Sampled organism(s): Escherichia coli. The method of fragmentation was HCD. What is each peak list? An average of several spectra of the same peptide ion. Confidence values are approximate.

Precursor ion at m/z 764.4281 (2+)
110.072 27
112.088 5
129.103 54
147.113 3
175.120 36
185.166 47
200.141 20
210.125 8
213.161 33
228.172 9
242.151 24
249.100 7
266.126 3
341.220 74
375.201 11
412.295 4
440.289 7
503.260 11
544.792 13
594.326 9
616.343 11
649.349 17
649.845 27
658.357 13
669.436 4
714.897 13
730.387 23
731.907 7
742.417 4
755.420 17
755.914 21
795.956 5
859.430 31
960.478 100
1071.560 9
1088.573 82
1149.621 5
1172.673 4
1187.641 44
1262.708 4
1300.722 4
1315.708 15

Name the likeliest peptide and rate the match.
VLQVKTENLQAER
Confidence in the match: 0.99
Also possible: n/a

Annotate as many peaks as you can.
175.12 is y1, 375.20 is y3, 503.26 is y4, 616.34 is y5, 730.39 is y6, 859.43 is y7, 960.48 is y8, 1088.57 is y9, 544.79 is y9++, 1187.64 is y10, 594.33 is y10++, 1315.71 is y11, 658.36 is y11++, 714.90 is y12++, 213.16 is b2, 341.22 is b3, 440.29 is b4, 669.44 is b6, 649.35 is y11-H2O++, 649.85 is y11-NH3++, 185.17 is a2, 412.30 is a4, 755.42 is precursor-H2O++, 755.91 is precursor-NH3++, 228.17 is int(VK), 242.15 is int(LQ), 112.09 is immonium R-NH3

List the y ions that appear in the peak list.
y1, y3, y4, y5, y6, y7, y8, y9, y10, y11 and y12.

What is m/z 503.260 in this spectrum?
The ion at m/z 503.260 is y4, corresponding to the last 4 residues (QAER), charge 1+.

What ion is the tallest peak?
m/z 960.478 corresponds to y8, i.e. the last 8 residues (TENLQAER), charge 1+.

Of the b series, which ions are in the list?
b2, b3, b4 and b6.